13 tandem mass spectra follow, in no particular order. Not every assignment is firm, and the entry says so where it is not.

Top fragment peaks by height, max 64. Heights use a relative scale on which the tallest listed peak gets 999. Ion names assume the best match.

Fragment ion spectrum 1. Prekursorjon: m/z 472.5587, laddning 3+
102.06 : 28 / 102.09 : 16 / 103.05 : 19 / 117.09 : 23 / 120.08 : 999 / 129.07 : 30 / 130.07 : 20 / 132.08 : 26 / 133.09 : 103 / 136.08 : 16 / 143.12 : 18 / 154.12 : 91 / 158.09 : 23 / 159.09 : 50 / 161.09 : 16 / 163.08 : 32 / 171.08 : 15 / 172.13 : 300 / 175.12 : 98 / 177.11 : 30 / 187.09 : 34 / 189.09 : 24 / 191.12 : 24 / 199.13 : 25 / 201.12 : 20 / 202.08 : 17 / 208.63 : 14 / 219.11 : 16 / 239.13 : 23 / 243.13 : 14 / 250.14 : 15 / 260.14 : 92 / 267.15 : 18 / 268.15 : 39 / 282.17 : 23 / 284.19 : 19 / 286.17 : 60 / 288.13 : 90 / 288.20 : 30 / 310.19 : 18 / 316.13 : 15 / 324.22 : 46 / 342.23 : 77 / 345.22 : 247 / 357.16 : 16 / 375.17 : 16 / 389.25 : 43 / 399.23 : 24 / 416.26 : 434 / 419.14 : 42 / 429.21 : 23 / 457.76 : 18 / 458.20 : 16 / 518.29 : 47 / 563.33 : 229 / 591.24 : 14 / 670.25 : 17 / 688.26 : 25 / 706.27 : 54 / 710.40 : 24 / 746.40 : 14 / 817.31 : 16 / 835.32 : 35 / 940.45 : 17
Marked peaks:
175.12	y1+
288.20	y2+
345.22	y3+
416.26	y4+
208.63	y4++
563.33	y5+
282.17	y5++
710.40	y6+
940.45	y8+
288.13	b2+
375.17	b3+
591.24	b5+
706.27	b6+
158.09	y1-NH3+
399.23	y4-NH3+
357.16	b3-H2O+
458.20	b4-H2O+
688.26	b6-H2O+
835.32	b7-H2O+
260.14	a2+
129.07	AG internal
161.09	ST-CO internal
171.08	ST-H2O internal
189.09	ST internal
191.12	FA-CO internal
219.11	FA internal
419.14	STDD internal
120.08	imm F
159.09	imm W
Best hit: TWSTDDFFAGLR - 99%
Modifications: none | Precursor mass error: +1.8 ppm | Source protein: WD repeat-containing protein 55 (WDR55, Q9H6Y2)

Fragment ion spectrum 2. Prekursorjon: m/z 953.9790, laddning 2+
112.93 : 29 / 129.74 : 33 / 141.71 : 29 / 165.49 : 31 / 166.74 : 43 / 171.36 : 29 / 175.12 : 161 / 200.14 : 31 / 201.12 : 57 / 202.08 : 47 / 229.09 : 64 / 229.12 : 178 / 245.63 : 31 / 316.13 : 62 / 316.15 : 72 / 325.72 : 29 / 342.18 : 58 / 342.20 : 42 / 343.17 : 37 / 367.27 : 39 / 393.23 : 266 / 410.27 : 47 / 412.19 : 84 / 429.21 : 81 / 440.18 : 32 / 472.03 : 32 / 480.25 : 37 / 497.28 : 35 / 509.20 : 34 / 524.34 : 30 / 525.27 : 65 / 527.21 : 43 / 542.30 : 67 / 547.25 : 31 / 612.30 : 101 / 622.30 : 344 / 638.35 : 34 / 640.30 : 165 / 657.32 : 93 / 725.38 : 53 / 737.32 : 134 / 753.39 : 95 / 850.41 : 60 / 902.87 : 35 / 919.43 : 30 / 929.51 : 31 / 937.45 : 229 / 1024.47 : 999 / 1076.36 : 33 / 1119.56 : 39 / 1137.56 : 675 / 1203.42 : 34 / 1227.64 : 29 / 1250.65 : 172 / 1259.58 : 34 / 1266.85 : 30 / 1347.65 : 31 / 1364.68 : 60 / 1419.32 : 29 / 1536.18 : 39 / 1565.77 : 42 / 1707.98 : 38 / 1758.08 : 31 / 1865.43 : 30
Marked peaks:
175.12	y1+
393.23	y3+
622.30	y5+
737.32	y6+
850.41	y7+
937.45	y8+
1024.47	y9+
1137.56	y10+
1250.65	y11+
1364.68	y12+
1565.77	y14+
229.12	b2+
342.20	b3+
657.32	b6+
919.43	y8-H2O+
1119.56	y10-H2O+
1347.65	y12-NH3+
525.27	b5-H2O+
640.30	b6-NH3+
753.39	b7-NH3+
201.12	a2+
202.08	SN internal
229.09	NN internal
316.13	SNN internal
316.15	DLS internal
342.18	NNL internal
343.17	IDN internal
429.21	LSNN internal
Best hit: IDLSNNLISSIDNDAFR - 99%
Modifications: none | Precursor mass error: +0.1 ppm | Source protein: Opticin (OPTC, Q9UBM4)

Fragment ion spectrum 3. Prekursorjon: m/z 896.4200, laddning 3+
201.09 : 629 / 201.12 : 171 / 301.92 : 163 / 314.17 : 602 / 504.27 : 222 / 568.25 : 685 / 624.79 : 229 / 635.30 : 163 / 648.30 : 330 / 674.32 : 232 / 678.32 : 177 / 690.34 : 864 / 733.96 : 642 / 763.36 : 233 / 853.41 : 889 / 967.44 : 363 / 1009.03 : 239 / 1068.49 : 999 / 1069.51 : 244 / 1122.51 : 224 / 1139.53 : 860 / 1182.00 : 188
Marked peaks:
504.27	y4+
690.34	y6+
853.41	y7+
967.44	y8+
1068.49	y9+
1139.53	y10+
201.09	b2+
314.17	b3+
1122.51	y10-NH3+
Best hit: AEILGN[+0.9840]WNMFVGSQATNYGEDLTR - 35% or AEILGNWN[+0.9840]MFVGSQATNYGEDLTR - 35% or AEILGNWNMFVGSQ[+0.9840]ATNYGEDLTR - 15% or AEILGNWNMFVGSQATNYGEDLTR at M+1 - 5%
Source protein: Reticulocalbin-3 (RCN3, Q96D15)

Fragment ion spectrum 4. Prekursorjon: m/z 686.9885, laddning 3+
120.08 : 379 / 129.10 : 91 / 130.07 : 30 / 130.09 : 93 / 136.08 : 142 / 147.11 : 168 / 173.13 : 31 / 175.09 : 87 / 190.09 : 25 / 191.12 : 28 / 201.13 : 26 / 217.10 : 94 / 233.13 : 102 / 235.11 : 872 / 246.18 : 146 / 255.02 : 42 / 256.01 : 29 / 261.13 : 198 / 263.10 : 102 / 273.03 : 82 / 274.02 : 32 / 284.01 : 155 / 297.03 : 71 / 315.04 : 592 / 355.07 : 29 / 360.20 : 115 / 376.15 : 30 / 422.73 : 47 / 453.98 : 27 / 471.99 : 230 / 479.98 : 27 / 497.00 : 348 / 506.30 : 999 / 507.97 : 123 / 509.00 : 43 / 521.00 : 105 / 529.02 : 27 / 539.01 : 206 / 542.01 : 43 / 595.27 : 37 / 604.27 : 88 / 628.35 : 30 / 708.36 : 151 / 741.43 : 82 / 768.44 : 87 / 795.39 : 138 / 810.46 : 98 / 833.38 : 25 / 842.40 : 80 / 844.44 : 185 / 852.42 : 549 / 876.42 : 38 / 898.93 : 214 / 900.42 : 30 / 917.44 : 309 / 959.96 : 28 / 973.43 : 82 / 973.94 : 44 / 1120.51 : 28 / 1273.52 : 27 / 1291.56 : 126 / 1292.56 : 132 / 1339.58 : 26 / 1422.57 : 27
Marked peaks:
147.11	y1+
246.18	y2+
506.30	y4+
708.36	y6+
795.39	y7+
852.42	y8+
842.40	y15++
261.13	b2+
376.15	b3+
604.27	b10++
129.10	y1-H2O+
130.09	y1-NH3+
595.27	b10-H2O++
233.13	a2+
360.20	PYV internal
120.08	imm F
136.08	imm Y
Best hit: [+42.0106]-AFDLPAKDFC[+57.0215]GSSDPYVK - 90%
Modifications: acetylation on the N-terminus and carbamidomethylation on C10 | Precursor mass error: +1.6 ppm | Source protein: Synaptotagmin-6 (SYT6, Q5T7P8)

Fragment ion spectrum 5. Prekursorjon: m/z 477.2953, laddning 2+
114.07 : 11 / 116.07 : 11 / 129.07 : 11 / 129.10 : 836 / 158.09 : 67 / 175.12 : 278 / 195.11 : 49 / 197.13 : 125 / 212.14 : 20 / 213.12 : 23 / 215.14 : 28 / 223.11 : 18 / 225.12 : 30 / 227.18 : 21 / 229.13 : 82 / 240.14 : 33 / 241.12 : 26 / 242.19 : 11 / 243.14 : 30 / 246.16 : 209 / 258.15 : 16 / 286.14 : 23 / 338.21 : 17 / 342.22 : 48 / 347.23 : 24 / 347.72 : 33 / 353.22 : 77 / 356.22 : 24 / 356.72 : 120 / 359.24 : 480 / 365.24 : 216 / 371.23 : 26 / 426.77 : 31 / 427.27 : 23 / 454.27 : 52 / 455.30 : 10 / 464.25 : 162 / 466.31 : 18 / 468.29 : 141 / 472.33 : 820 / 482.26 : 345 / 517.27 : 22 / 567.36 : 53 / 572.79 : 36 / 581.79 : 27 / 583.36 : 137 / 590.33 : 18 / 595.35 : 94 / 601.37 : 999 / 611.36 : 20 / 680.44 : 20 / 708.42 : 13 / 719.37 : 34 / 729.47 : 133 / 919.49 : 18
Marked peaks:
175.12	y1+
246.16	y2+
359.24	y3+
472.33	y4+
601.37	y5+
729.47	y6+
365.24	y6++
225.12	b2+
353.22	b3+
482.26	b4+
595.35	b5+
158.09	y1-NH3+
229.13	y2-NH3+
342.22	y3-NH3+
583.36	y5-H2O+
356.72	y6-NH3++
464.25	b4-H2O+
197.13	a2+
454.27	a4+
567.36	a5+
468.29	precursor-H2O++
215.14	EI-CO internal
227.18	IL internal
240.14	KE-H2O internal
242.19	LK internal
243.14	EI internal
258.15	KE internal
371.23	LKE internal
Best hit: [-17.0265]-QLKEILAR - 99%
Modifications: cyclisation to pyroglutamate on the N-terminus | Precursor mass error: +5.7 ppm

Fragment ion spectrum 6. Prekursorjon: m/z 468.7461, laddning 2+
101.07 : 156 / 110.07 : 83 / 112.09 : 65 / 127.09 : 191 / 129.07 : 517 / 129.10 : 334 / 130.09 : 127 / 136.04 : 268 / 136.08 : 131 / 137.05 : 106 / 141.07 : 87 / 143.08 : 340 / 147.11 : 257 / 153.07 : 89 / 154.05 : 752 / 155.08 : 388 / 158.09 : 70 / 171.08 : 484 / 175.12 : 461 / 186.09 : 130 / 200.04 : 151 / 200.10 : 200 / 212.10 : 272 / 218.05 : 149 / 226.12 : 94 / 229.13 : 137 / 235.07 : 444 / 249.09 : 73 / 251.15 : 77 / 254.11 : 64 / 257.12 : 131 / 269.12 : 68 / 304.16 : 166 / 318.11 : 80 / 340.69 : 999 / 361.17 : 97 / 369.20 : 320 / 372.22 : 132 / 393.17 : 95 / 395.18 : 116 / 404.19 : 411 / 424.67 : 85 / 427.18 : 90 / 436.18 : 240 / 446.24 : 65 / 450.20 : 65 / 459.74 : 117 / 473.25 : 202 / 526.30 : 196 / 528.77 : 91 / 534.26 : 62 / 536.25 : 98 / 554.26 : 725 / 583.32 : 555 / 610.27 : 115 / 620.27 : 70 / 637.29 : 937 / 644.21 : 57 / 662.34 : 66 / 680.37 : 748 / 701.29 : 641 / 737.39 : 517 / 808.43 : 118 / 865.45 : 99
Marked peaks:
147.11	y1+
372.22	y3+
526.30	y5+
583.32	y6+
680.37	y7+
340.69	y7++
737.39	y8+
369.20	y8++
808.43	y9+
865.45	y10+
129.07	b2+
200.10	b3+
257.12	b4+
129.10	y1-H2O+
130.09	y1-NH3+
101.07	a2+
229.13	a4+
459.74	precursor-H2O++
186.09	GAG internal
212.10	GPG internal
226.12	AGP internal
269.12	GPGG internal
534.26	PGGPPQ internal
Best hit: AGAGPGGPPQK - 99%
Modifications: none | Precursor mass error: -5.2 ppm | Source protein: U3 small nucleolar RNA-associated protein 18 homolog (UTP18, Q9Y5J1)

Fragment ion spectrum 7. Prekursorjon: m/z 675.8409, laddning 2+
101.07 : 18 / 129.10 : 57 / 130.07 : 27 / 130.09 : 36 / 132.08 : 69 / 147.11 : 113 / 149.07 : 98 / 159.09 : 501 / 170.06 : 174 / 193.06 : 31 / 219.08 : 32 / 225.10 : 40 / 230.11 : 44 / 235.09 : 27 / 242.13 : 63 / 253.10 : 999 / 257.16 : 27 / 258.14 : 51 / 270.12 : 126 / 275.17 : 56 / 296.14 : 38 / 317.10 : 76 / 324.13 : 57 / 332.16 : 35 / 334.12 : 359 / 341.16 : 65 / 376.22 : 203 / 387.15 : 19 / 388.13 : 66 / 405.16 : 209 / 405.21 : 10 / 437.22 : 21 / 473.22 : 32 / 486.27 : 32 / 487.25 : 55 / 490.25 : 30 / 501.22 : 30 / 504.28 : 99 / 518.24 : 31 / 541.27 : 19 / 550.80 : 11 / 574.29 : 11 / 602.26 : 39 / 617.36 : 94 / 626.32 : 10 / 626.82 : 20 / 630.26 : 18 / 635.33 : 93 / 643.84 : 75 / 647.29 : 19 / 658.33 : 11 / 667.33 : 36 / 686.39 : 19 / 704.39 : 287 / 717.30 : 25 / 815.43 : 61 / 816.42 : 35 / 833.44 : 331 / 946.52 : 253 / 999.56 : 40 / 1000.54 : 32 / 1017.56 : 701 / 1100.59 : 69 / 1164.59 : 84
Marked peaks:
147.11	y1+
275.17	y2+
376.22	y3+
504.28	y4+
617.36	y5+
704.39	y6+
833.44	y7+
946.52	y8+
1017.56	y9+
1164.59	y10+
334.12	b2+
405.16	b3+
518.24	b4+
647.29	b5+
129.10	y1-H2O+
130.09	y1-NH3+
257.16	y2-H2O+
258.14	y2-NH3+
486.27	y4-H2O+
487.25	y4-NH3+
686.39	y6-H2O+
815.43	y7-H2O+
816.42	y7-NH3+
1100.59	y10-CH4SO+
574.29	y10-NH3++
270.12	b2-CH4SO+
341.16	b3-CH4SO+
387.15	b3-H2O+
490.25	a4+
643.84	precursor-CH4SO++
667.33	precursor-NH3++
219.08	M[+15.9949]A internal
230.11	QT internal
332.16	M[+15.9949]AL internal
101.07	imm Q
159.09	imm W
Best hit: WM[+15.9949]ALESLQTQK - 99%
Modifications: oxidation on M2 | Precursor mass error: +1.7 ppm | Source protein: Hepatocyte growth factor receptor (MET, P08581)

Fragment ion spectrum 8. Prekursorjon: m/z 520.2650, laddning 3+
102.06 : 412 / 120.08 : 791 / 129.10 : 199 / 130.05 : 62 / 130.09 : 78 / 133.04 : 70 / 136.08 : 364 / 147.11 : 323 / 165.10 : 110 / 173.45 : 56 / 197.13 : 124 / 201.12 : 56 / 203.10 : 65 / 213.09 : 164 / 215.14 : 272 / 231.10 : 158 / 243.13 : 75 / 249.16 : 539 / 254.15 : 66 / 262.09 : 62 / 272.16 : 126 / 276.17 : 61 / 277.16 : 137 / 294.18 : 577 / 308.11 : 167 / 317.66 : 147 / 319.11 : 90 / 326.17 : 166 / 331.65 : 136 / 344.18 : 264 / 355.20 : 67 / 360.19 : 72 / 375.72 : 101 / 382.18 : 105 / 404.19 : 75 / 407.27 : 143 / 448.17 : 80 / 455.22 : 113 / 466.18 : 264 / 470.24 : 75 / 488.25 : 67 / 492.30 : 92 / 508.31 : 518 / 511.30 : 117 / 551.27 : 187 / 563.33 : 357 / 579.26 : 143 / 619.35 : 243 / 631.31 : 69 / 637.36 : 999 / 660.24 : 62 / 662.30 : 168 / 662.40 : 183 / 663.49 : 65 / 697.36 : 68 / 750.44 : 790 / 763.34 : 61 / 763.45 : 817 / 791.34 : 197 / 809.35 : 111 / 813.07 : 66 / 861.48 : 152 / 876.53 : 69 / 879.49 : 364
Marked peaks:
147.11	y1+
294.18	y2+
407.27	y3+
508.31	y4+
637.36	y5+
750.44	y6+
375.72	y6++
879.49	y7+
308.11	b2+
466.18	b4+
579.26	b5+
809.35	b7+
129.10	y1-H2O+
130.09	y1-NH3+
276.17	y2-H2O+
277.16	y2-NH3+
619.35	y5-H2O+
861.48	y7-H2O+
697.36	y12-H2O++
448.17	b4-H2O+
662.30	b6-H2O+
791.34	b7-H2O+
551.27	a5+
197.13	LT-H2O internal
203.10	TQ[+0.9840]-CO internal
213.09	TQ[+0.9840]-H2O internal
215.14	LT internal
231.10	TQ[+0.9840] internal
243.13	Q[+0.9840]I internal
254.15	TGL-H2O internal
262.09	C[+57.0215]T internal
272.16	TGL internal
319.11	C[+57.0215]TG internal
326.17	LTQ[+0.9840]-H2O internal
344.18	LTQ[+0.9840] internal
102.06	imm E
120.08	imm F
133.04	imm C(cam)
Best hit: FC[+57.0215]TGLTQ[+0.9840]IETLFK - 99%
Modifications: carbamidomethylation on C2 and deamidation on Q7 | Precursor mass error: -1.1 ppm | Source protein: Creatine kinase B-type (CKB, P12277)

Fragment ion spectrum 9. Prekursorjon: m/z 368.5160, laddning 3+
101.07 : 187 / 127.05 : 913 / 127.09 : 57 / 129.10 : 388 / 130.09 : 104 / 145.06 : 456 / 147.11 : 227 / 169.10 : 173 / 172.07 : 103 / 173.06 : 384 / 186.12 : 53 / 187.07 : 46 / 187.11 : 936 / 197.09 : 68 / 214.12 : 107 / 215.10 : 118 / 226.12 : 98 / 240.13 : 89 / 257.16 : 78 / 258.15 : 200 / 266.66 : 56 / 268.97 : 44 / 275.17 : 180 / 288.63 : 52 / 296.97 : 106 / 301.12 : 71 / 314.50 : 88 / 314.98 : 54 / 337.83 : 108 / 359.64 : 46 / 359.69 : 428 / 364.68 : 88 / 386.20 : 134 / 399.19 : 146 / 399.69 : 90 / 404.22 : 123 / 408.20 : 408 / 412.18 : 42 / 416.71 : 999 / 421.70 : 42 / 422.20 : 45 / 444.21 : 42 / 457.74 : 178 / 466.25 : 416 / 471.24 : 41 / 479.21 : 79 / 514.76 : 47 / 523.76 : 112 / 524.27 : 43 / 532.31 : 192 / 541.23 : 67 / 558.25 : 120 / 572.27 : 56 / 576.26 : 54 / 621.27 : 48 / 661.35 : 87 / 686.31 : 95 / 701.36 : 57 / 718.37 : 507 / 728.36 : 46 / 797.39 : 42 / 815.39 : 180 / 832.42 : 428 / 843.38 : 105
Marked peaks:
147.11	y1+
275.17	y2+
404.22	y3+
532.31	y4+
266.66	y4++
661.35	y5+
718.37	y6+
359.69	y6++
832.42	y7+
416.71	y7++
466.25	y8++
523.76	y9++
173.06	b2+
129.10	y1-H2O+
130.09	y1-NH3+
257.16	y2-H2O+
258.15	y2-NH3+
386.20	y3-H2O+
815.39	y7-NH3+
408.20	y7-NH3++
457.74	y8-NH3++
514.76	y9-H2O++
145.06	a2+
172.07	NG internal
186.12	VN-CO internal
187.07	GE internal
187.11	DV-CO internal
214.12	VN internal
215.10	DV internal
301.12	NGE internal
444.21	GEKE internal
101.07	imm Q
Best hit: GDVNGEKEQK - 99%
Modifications: none | Precursor mass error: +0.6 ppm

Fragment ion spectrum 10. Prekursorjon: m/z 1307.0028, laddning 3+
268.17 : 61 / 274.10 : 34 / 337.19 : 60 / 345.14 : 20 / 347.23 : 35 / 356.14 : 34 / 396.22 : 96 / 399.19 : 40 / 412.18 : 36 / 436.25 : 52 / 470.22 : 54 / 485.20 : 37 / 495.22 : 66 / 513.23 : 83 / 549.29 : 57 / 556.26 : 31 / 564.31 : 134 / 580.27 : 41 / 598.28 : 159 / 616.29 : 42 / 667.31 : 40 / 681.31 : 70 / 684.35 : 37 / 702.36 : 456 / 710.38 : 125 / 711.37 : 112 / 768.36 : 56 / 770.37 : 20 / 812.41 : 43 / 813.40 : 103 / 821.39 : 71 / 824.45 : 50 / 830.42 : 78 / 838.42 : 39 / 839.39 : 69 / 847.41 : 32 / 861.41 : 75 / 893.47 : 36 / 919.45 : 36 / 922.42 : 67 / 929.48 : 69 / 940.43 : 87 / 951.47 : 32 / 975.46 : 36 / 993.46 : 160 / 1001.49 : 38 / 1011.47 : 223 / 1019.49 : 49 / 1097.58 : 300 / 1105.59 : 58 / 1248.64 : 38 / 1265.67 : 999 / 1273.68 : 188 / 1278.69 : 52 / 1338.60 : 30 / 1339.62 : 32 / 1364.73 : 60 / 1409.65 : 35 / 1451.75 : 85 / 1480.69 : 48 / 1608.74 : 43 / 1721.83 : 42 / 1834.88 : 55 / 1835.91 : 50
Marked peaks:
347.23	y3+
702.36	y6+
830.42	y7+
929.48	y8+
1097.58	y10+
549.29	y10++
1265.67	y12+
1364.73	y13+
1451.75	y14+
684.35	y6-H2O+
812.41	y7-H2O+
1248.64	y12-NH3+
824.45	y16-H2O++
412.18	b4-NH3+
513.23	b5-NH3+
681.31	b7-NH3+
768.36	b8-NH3+
839.39	b9-NH3+
940.43	b10-NH3+
470.22	b10-H2O++
1011.47	b11-NH3+
1338.60	b14-NH3+
1409.65	b15-NH3+
1480.69	b16-NH3+
1608.74	b17-NH3+
1721.83	b18-NH3+
861.41	b18-NH3++
268.17	VPA internal
274.10	GDT internal
337.19	PAPA internal
345.14	AGDT internal
356.14	PEE internal
396.22	PAVQ internal
399.19	APTE internal
436.25	PAPAV internal
556.26	PEESL internal
564.31	PAPAVQ internal
598.28	PTEAAQ internal
Best hit: QKGDTPASATAPTEAAQIISAAGDTLSVPAPAVQPEESLK at M+1 - 60%

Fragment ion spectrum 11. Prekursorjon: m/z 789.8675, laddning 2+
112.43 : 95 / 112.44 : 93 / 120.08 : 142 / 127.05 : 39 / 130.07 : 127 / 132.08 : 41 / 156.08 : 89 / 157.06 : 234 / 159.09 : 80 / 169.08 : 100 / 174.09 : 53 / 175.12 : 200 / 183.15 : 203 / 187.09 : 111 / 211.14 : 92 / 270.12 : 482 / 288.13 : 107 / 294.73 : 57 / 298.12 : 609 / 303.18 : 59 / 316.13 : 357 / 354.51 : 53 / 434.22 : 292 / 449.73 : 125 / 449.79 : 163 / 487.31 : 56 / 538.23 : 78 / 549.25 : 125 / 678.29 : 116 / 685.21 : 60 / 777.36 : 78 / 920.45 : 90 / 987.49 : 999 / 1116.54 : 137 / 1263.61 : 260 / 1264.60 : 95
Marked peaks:
175.12	y1+
303.18	y2+
434.22	y3+
549.25	y4+
678.29	y5+
777.36	y6+
987.49	y8+
1116.54	y9+
1263.61	y10+
316.13	b2+
298.12	b2-H2O+
288.13	a2+
183.15	PL-CO internal
211.14	PL internal
120.08	imm F
159.09	imm W
Best hit: [+42.0106]-SWFEPLVEDMQR - 99%
Modifications: acetylation on the N-terminus | Precursor mass error: +1.3 ppm | Source protein: Apolipoprotein E (APOE, P02649)

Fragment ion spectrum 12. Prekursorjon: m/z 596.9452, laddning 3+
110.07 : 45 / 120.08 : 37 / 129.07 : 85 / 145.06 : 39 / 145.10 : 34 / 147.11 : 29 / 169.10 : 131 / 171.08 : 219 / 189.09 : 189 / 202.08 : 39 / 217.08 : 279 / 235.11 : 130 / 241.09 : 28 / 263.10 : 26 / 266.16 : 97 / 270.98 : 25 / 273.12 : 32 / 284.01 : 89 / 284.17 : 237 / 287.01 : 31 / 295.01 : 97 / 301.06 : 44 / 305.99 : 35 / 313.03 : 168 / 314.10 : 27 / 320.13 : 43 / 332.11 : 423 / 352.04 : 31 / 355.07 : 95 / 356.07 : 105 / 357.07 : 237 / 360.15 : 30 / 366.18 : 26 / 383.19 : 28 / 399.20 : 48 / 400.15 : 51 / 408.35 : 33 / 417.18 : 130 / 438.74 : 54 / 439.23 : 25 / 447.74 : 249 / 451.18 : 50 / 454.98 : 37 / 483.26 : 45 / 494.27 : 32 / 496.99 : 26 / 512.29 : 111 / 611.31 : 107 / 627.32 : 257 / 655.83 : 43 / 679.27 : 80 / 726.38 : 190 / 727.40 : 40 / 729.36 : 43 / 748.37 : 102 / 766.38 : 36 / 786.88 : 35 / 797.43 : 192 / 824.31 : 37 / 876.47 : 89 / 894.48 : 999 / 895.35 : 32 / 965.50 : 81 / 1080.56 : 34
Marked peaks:
147.11	y1+
284.17	y2+
399.20	y3+
512.29	y4+
627.32	y5+
726.38	y6+
797.43	y7+
894.48	y8+
447.74	y8++
965.50	y9+
483.26	y9++
655.83	y13++
729.36	y14++
786.88	y15++
217.08	b2+
332.11	b3+
824.31	b8+
895.35	b9+
266.16	y2-H2O+
494.27	y4-H2O+
876.47	y8-H2O+
438.74	y8-H2O++
439.23	y8-NH3++
314.10	b3-H2O+
189.09	a2+
145.06	GS internal
169.10	AP internal
202.08	SN internal
235.11	DF-CO internal
263.10	DF internal
273.12	SNA internal
320.13	DFG internal
360.15	SSNA internal
366.18	LDH internal
383.19	PAVD internal
611.31	PAVDLD internal
110.07	imm H
120.08	imm F
Best hit: TDDFGSSNAPAVDLDHK - 99%
Modifications: none | Precursor mass error: +9.8 ppm | Source protein: PHD finger protein 20 (PHF20, Q9BVI0)

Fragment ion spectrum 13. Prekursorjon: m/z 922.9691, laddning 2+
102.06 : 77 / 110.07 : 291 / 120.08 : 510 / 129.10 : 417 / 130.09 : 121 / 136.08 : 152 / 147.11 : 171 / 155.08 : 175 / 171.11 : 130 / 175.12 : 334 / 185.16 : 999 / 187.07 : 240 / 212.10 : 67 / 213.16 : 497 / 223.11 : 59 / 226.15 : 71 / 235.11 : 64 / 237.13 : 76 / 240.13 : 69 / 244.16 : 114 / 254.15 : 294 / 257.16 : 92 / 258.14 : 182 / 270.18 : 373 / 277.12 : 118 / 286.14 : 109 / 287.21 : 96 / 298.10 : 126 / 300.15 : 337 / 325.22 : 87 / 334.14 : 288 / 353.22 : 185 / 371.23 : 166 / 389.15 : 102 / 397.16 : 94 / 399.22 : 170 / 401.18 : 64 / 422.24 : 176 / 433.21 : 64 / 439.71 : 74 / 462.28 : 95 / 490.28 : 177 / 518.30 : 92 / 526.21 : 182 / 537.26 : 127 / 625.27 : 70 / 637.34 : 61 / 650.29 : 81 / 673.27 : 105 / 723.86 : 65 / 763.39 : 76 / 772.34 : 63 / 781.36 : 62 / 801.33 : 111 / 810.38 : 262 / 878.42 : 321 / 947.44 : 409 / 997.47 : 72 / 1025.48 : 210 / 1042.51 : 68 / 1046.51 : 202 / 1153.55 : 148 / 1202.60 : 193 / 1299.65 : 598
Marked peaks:
147.11	y1+
422.24	y3+
537.26	y4+
810.38	y6+
947.44	y7+
1046.51	y8+
1202.60	y10+
1299.65	y11+
723.86	y12++
213.16	b2+
270.18	b3+
399.22	b4+
129.10	y1-H2O+
130.09	y1-NH3+
257.16	y2-H2O+
258.14	y2-NH3+
185.16	a2+
371.23	a4+
155.08	PG internal
171.11	IG internal
187.07	GE internal
237.13	VH internal
254.15	PGV internal
277.12	EF internal
298.10	HC[+57.0215] internal
300.15	IGE internal
334.14	GEF internal
353.22	PGVV internal
389.15	C[+57.0215]LD internal
397.16	VHC[+57.0215] internal
490.28	PGVVH internal
526.21	HC[+57.0215]LD internal
102.06	imm E
110.07	imm H
120.08	imm F
Best hit: VIGEFPGVVHC[+57.0215]LDFQK - 99%
Modifications: carbamidomethylation on C11 | Precursor mass error: -2.9 ppm | Source protein: Nebulin (NEB, P20929)

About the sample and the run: This sample is of Homo sapiens origin. The proteins had been digested by trypsin. Fragmentation technique: HCD.